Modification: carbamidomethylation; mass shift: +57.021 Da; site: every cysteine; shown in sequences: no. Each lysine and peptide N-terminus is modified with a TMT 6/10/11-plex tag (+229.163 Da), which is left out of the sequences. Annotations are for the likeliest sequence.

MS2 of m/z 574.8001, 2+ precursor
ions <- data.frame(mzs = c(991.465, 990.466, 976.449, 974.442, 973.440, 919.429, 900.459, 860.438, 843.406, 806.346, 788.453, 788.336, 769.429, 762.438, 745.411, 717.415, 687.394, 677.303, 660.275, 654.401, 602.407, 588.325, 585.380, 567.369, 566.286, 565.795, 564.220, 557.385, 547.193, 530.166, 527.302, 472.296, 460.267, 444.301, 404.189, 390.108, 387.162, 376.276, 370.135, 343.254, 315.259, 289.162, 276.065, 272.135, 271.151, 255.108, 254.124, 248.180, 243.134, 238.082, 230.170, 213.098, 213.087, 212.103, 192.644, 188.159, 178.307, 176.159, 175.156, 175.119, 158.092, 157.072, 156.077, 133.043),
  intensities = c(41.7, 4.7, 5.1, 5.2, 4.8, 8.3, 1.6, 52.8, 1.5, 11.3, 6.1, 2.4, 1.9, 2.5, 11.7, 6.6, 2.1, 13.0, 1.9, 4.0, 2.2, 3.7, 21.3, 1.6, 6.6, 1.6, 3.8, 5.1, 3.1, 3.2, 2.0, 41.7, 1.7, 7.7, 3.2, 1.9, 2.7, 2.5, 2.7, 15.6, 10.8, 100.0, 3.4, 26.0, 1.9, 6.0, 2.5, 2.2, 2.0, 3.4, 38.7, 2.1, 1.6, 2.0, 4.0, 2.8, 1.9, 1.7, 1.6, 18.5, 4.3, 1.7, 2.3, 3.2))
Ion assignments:
y1 175.119
y2 289.162
y3 404.189
y4 564.220
y5 677.303
y6 806.346
b1 343.254
b2 472.296
b3 585.380
b4 745.411
b5 860.438
y1-NH3 158.092
y2-H2O 271.151
y2-NH3 272.135
y3-NH3 387.162
y4-NH3 547.193
y5-NH3 660.275
y6-H2O 788.336
b3-H2O 567.369
a1 315.259
a2 444.301
a3 557.385
a4 717.415
precursor-H2O++ 565.795
precursor-NH3++ 566.286
int(EL) 243.134
int(CD) 276.065
int(CDN) 390.108
imm. C(cam) 133.043
tag ion 230.170
Call: LELCDNR - confident, 99%
Elemental formula: C44[13C]4H82N13[15N]O16S; Calculated monoisotopic mass: 1147.5858 Da; Mass error: -0.2 ppm; Cleavages seen: 6 of 6; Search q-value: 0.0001; Source protein: Cytochrome b-c1 complex subunit 6, mitochondrial (Uqcrh, P99028); Location: 48-54; Species: Mus musculus; Observed mass: 1147.586 Da

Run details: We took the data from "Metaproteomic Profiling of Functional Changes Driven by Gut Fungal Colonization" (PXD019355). Sample source (organism): Mus musculus. Recorded for this sample: material: jejunal tissue. The protease used was trypsin. Fragment spectra were generated by HCD and measured on Orbitrap Fusion Lumos.